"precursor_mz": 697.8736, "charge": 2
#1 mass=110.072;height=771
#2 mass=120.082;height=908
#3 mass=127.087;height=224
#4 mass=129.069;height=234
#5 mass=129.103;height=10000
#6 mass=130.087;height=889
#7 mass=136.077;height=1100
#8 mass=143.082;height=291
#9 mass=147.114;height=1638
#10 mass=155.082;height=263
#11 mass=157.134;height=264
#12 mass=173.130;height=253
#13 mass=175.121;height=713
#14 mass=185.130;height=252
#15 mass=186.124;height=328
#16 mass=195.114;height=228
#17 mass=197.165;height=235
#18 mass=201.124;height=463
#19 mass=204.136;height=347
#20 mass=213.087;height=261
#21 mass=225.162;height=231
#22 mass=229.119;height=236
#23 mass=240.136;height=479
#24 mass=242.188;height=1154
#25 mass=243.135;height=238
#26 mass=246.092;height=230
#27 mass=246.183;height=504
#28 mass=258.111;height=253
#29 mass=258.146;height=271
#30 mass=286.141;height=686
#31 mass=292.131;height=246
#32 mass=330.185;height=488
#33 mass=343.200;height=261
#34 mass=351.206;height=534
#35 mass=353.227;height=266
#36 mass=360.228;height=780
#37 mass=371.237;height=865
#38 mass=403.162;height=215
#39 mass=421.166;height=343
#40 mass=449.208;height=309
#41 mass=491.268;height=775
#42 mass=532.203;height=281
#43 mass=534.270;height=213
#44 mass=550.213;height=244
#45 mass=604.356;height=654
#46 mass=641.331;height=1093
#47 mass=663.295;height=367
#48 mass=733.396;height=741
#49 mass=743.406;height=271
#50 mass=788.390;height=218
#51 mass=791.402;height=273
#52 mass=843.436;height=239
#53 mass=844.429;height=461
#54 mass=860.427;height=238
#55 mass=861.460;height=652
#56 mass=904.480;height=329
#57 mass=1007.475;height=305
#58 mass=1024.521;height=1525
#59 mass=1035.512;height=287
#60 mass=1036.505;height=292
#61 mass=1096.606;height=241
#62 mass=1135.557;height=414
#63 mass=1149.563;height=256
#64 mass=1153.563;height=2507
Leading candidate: LKEYQELMNVK - near certain
PTMs: none
Elemental formula: C62H103N15O19S
Calculated monoisotopic mass: 1393.7275 Da
Precursor error: +3.7 ppm
Share of listed intensity explained: 73%
Cleavages seen: 10 of 10
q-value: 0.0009
Order not shown by the fragments: none
Fragment annotation: 129.103 -> y_1-H2O+, 1153.563 -> y_9+, 147.114 -> y_1+, 1024.521 -> y_8+, 242.188 -> b_2+, 136.077 -> Imm-Y, 641.331 -> y_10++, 130.087 -> y_1-NH3+, 371.237 -> b_3+, 360.228 -> y_3+, 491.268 -> y_4+, 733.396 -> y_6+, 604.356 -> y_5+, 861.460 -> y_7+, 246.183 -> y_2+, 240.136 -> KE-H2O internal, 844.429 -> y_7-NH3+, 1135.557 -> y_9-H2O+, 904.480 -> b_7+, 1007.475 -> y_8-NH3+, 1035.512 -> b_8+, 791.402 -> b_6+, 258.146 -> KE internal, 353.227 -> b_3-H2O+, 343.200 -> y_3-NH3+, 1149.563 -> b_9+, 258.111 -> QE internal, 292.131 -> YQ internal, 843.436 -> y_7-H2O+, 243.135 -> EL internal, 225.162 -> b_2-NH3+, 246.092 -> MN internal

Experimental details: Derived from Homo sapiens. Recorded for this sample: material: integrin adhesion complexes from keratinocytes; time: 72 h culture; extract: DTBP-crosslinked integrin adhesion complex isolation, in-gel trypsin digestion. Enzyme used for proteolysis: trypsin. The instrument used was Q Exactive HF.